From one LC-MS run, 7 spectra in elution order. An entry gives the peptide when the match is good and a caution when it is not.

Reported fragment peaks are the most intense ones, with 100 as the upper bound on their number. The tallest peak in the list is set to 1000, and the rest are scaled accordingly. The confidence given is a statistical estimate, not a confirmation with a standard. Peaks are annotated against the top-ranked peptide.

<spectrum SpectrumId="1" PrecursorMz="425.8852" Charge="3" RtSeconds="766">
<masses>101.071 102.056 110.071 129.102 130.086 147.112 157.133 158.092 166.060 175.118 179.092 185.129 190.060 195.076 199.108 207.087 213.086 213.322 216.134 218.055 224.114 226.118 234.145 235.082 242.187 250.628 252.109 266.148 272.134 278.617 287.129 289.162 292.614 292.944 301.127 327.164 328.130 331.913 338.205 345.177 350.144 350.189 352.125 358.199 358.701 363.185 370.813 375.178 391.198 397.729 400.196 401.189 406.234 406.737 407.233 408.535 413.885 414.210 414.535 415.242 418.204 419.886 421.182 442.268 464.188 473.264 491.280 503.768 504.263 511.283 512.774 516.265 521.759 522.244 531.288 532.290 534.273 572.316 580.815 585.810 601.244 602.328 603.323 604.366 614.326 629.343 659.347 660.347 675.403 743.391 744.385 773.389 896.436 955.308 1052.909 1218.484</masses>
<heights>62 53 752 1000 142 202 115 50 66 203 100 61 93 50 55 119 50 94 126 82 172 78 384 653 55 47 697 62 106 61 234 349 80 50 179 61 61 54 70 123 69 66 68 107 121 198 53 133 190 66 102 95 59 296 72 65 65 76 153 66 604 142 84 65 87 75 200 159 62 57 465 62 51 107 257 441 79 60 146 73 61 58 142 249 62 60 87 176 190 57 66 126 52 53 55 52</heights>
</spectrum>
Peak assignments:
129.102: y1-H2O+
110.071: imm. H
252.109: b2+
235.082: b2-NH3+
512.774: y9++
234.145: y2+
406.737: y7++
604.366: y5+
147.112: y1+
491.280: y4+
363.185: y3+
675.403: y6+
301.127: b5++
224.114: a2+
503.768: y9-H2O++
130.086: y1-NH3+
419.886: precursor-H2O+++
216.134: y2-H2O+
345.177: y3-H2O+
157.133: int(AL-CO)
464.188: b4+
421.182: int(PN[+0.9840]HA)
292.614: b5-NH3++
473.264: y4-H2O+
338.205: y6++
350.144: int(HPN[+0.9840])
397.729: y7-H2O++
442.268: int(ALKE)
504.263: y9-NH3++
185.129: int(AL)
601.244: b5+
328.130: b6-NH3++
242.187: int(LK)
102.056: imm. E
896.436: b8-NH3+
521.759: b9++
213.086: int(PN[+0.9840])
Top candidate: NHPN[+0.9840]HALKESK
Certainty: fairly high
Monoisotopic mass: 1274.6367 Da | Bonds covered: 8 of 10 | Protein: Gap junction beta-6 protein (Gjb6, P70689)

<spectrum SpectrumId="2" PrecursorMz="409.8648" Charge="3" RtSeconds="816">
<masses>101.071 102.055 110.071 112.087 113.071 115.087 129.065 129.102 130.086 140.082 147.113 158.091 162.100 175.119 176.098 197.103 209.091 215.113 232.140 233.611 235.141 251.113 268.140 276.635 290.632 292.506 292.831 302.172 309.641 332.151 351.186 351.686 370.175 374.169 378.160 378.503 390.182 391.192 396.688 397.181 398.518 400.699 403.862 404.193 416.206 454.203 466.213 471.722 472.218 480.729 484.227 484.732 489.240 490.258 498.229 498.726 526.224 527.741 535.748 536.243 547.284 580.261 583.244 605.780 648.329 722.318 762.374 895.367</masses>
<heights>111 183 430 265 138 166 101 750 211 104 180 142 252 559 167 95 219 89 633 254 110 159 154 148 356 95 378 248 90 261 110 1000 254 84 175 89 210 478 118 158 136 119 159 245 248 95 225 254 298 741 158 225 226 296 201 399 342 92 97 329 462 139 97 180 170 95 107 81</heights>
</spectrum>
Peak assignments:
351.686: y6++
480.729: y8++
232.140: y2+
175.119: y1+
498.726: b8++
526.224: b4+
472.218: y4-NH3+
112.087: imm. R-NH3
471.722: y8-H2O++
370.175: b6++
416.206: y7++
404.193: precursor-NH3+++
489.240: y4+
498.229: a4+
102.055: imm. E
251.113: b2-NH3+
403.862: precursor-H2O+++
397.181: b3+
268.140: b2+
158.091: y1-NH3+
101.071: imm. Q
583.244: b5+
722.318: b6-NH3+
215.113: y2-NH3+
Top candidate: Q[-17.0265]REEGRQEGR
Certainty: medium

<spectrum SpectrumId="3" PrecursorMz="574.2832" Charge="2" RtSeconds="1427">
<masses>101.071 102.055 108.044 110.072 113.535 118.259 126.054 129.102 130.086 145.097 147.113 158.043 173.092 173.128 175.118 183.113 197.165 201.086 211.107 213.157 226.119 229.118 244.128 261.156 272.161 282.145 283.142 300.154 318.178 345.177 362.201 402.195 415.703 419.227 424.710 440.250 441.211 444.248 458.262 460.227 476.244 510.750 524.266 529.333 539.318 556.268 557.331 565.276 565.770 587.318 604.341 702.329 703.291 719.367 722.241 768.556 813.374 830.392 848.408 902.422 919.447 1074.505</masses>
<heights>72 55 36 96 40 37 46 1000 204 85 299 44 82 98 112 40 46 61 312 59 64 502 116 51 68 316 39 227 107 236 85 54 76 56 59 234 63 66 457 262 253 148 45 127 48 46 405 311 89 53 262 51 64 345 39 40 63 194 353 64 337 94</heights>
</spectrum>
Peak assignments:
129.102: y1-H2O+
229.118: b2+
848.408: y8+
719.367: y7+
919.447: y9+
282.145: b3-H2O+
211.107: b2-H2O+
565.276: precursor-H2O++
147.113: y1+
604.341: y6+
460.227: y9++
476.244: y5+
300.154: b3+
130.086: y1-NH3+
830.392: b8+
510.750: y10++
244.128: y2-NH3+
318.178: y3+
565.770: precursor-NH3++
145.097: int(TA-CO)
173.092: int(TA)
415.703: b8++
272.161: a3+
902.422: y9-NH3+
813.374: b8-NH3+
201.086: int(AE)
424.710: y8++
419.227: y4+
102.055: imm. E
402.195: y4-NH3+
587.318: y6-NH3+
261.156: y2+
Top candidate: [+27.9949]-VTAEDKGTGNK
Certainty: fairly high
Monoisotopic mass: 1146.5517 Da | Bonds covered: 10 of 10 | Protein: Endoplasmic reticulum chaperone BiP (Hspa5, P20029)

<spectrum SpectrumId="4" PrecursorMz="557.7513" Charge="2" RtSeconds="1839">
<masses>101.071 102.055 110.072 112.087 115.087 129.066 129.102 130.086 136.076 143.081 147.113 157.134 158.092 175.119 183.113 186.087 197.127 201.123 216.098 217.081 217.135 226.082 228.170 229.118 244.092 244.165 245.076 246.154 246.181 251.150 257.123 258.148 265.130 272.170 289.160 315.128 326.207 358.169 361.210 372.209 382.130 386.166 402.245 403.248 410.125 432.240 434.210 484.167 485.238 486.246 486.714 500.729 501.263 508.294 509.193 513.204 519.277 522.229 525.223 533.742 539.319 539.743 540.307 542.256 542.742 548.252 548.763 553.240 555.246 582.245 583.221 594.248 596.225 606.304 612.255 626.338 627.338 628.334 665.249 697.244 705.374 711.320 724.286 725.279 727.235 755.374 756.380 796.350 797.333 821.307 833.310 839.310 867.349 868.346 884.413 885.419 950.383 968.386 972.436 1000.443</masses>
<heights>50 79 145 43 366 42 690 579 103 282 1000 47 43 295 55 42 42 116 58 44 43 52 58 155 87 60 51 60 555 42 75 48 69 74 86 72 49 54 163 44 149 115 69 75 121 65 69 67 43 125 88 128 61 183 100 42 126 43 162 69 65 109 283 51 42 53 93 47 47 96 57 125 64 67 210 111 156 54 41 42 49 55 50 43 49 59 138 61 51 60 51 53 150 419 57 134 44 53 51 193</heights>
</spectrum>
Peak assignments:
147.113: y1+
129.102: y1-H2O+
130.086: y1-NH3+
246.181: y2+
115.087: a2+
143.081: b2+
361.210: y3+
382.130: a4+
519.277: y5+
410.125: b4+
509.193: b5+
486.714: y9++
257.123: b3+
606.304: y6+
432.240: y4+
596.225: b6+
501.263: y5-H2O+
228.170: y2-H2O+
968.386: b10+
705.374: y7+
950.383: b10-H2O+
522.229: y10++
665.249: b7-H2O+
Top candidate: AANEVSSADVK and an aluminium ion in place of three protons (+23.958 Da), position not fixed by the fragments
Certainty: fairly high
Protein: Limbic system-associated membrane protein (Lsamp, Q8BLK3)

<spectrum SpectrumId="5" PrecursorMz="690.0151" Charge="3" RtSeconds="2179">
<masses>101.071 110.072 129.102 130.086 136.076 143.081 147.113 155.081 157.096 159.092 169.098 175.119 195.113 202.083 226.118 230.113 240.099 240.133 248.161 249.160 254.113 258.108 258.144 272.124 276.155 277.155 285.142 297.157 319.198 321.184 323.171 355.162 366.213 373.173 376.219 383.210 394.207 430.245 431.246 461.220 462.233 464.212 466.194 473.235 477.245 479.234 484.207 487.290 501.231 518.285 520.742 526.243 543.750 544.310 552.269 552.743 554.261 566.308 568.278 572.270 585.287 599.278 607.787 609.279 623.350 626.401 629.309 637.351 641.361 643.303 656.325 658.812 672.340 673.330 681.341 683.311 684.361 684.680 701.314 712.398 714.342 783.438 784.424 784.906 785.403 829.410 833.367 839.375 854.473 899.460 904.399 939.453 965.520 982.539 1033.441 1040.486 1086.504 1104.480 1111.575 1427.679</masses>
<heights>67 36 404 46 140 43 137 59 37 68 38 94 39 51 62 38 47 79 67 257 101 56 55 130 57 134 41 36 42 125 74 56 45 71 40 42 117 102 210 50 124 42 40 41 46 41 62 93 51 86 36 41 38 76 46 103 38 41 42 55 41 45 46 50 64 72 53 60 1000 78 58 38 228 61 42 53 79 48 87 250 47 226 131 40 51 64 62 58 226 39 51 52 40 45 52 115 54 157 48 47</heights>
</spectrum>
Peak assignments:
641.361: y7+
129.102: a1+
712.398: y8+
783.438: y9+
854.473: y10+
147.113: y1+
272.124: b2+
321.184: y7++
394.207: int(PGPAA)
254.113: b2-H2O+
487.290: y5+
701.314: b6+
240.133: int(AAP)
684.361: y14++
643.303: b11++
544.310: y6+
323.171: int(APGP)
373.173: b3+
248.161: y2+
101.071: imm. Q
623.350: y7-H2O+
829.410: b7+
226.118: int(APG)
484.207: b4-NH3+
155.081: int(PG)
355.162: b3-H2O+
258.108: int(QE)
572.270: b5+
258.144: int(EK)
1086.504: b9+
939.453: b8-H2O+
501.231: b4+
1111.575: y12+
240.099: int(QE-H2O)
714.342: b13++
1427.679: b13+
130.086: y1-NH3+
607.787: b10++
982.539: y11+
599.278: b10-NH3++
143.081: int(AA)
319.198: y3+
383.210: y9-H2O++
473.235: a4+
479.234: b8++
965.520: y11-NH3+
230.113: int(TQ)
554.261: b5-H2O+
543.750: b9++
169.098: int(AP)
157.096: b1+
297.157: int(AAPG)
Top candidate: [+27.9949]-KDTQAEKQEQAAAPGPAATK
Certainty: medium
Competing matches: K[+27.9949]DTQAEKQEQAAAPGPAATK [very low]

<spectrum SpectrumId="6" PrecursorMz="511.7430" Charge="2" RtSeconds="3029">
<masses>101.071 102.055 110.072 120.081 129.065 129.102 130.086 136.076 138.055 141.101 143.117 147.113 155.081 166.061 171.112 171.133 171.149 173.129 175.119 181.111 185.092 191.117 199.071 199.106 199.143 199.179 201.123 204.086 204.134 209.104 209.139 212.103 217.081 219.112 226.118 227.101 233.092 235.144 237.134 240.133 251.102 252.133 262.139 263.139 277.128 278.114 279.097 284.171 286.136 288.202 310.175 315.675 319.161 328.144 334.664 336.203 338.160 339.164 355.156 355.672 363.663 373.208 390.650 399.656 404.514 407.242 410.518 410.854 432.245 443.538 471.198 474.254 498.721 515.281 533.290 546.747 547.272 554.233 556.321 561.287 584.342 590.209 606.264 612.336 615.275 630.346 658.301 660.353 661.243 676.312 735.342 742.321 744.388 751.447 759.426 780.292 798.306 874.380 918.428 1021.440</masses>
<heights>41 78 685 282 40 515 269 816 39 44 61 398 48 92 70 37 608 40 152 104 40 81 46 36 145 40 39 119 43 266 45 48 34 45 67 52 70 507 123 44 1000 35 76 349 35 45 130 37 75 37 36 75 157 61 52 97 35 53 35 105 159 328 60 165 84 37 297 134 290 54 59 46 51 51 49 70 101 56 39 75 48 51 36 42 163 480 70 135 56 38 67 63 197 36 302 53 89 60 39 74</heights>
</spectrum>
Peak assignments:
251.102: a2+
136.076: imm. Y
129.102: y1-H2O+
630.346: y6+
147.113: y1+
432.245: y4+
130.086: y1-NH3+
744.388: y7+
279.097: b2+
315.675: y6++
515.281: y5-H2O+
533.290: y5+
612.336: y6-H2O+
Top candidate: DYNPTAS[+27.9949]VK
Certainty: fairly high
Monoisotopic mass: 1021.4716 Da | Bonds covered: 5 of 8 | Protein: Hexokinase-1 (Hk1, P17710)

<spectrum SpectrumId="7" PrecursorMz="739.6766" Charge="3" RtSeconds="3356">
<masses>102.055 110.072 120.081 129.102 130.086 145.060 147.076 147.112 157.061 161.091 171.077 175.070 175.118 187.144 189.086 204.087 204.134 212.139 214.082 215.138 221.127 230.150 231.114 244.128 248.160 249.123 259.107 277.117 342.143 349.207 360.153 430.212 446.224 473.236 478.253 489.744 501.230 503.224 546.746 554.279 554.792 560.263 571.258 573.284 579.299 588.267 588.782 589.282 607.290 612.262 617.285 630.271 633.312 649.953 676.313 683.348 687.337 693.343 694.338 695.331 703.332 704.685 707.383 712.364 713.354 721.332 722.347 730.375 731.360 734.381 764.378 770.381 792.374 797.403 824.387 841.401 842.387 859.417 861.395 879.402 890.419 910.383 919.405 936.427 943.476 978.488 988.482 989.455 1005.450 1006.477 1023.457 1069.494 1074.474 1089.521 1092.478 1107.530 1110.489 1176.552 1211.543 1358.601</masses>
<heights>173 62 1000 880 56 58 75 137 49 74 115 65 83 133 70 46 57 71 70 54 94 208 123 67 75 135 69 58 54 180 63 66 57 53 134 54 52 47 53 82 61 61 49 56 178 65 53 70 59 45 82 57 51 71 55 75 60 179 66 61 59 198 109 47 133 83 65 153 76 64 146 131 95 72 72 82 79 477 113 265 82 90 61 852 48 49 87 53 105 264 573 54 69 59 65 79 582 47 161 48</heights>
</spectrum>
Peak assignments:
120.081: imm. F
129.102: y1-H2O+
936.427: y9+
1110.489: y11+
1023.457: y10+
859.417: b8+
879.402: y8+
1006.477: b9+
230.150: b2+
349.207: y3+
693.343: y6+
579.299: y5+
102.055: imm. E
1211.543: y12+
730.375: b7+
764.378: y7+
147.112: y1+
249.123: int(FT)
478.253: y4+
713.354: b7-NH3+
231.114: y4-NH3++
171.077: int(TS-H2O)
861.395: y8-H2O+
1005.450: y10-H2O+
221.127: int(FT-CO)
988.482: b9-H2O+
617.285: b6+
841.401: b8-H2O+
1107.530: b10+
842.387: b8-NH3+
147.076: int(SS-CO)
248.160: y2+
161.091: int(TS-CO)
212.139: b2-H2O+
189.086: int(TS)
589.282: b11-H2O++ isotope
259.107: int(EF-H2O)
430.212: b8++
1092.478: y11-H2O+
175.070: int(SS)
919.405: y9-NH3+
560.263: b5+
1089.521: b10-H2O+
145.060: int(SG)
277.117: int(EF)
446.224: b4+
130.086: y1-NH3+
676.313: y6-NH3+
546.746: y11-H2O++
989.455: b9-NH3+
588.782: b11-H2O++
978.488: a9+
157.061: int(SS-H2O)
1358.601: y13+
503.224: y10-H2O++
712.364: b7-H2O+
1176.552: b11-H2O+
Top candidate: TKSENGLEFTSSGS[+27.9949]ANTETTK
Certainty: fairly high
Monoisotopic mass: 2216.0081 Da | Bonds covered: 18 of 20 | Protein: Non-selective voltage-gated ion channel VDAC1 (Vdac1, Q60932)

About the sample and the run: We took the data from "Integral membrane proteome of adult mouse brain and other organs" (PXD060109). This sample is of Mus musculus origin. Protease: trypsin.